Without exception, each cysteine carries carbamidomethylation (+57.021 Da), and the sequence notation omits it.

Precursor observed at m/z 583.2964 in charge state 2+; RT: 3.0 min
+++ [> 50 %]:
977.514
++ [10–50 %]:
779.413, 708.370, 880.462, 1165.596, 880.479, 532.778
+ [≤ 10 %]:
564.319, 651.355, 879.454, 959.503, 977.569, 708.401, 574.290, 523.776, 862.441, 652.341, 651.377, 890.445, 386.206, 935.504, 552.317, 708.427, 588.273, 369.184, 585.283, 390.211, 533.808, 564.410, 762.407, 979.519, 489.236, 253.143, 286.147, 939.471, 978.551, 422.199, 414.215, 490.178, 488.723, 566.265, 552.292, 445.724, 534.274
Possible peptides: {"TSPTAGSSSSKR": "confident, 99%"}
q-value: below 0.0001
Residues the ladder does not order: S8-R12
Ions assigned: {"286.147": "b3", "369.184": "b4-H2O", "390.211": "y8++", "523.776": "y11-H2O++", "532.778": "y11++", "564.319": "y5", "651.355": "y6", "708.370": "y7", "779.413": "y8", "880.462": "y9", "959.503": "y10-H2O", "977.514": "y10", "1165.596": "p"}

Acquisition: The sample is from Arabidopsis thaliana. Sample conditions: material: seedlings; time: 10 days; extract: anti-GFP immunoprecipitation. Peptides were produced with trypsin as the protease. Instrument and fragmentation method: timsTOF Pro, CID.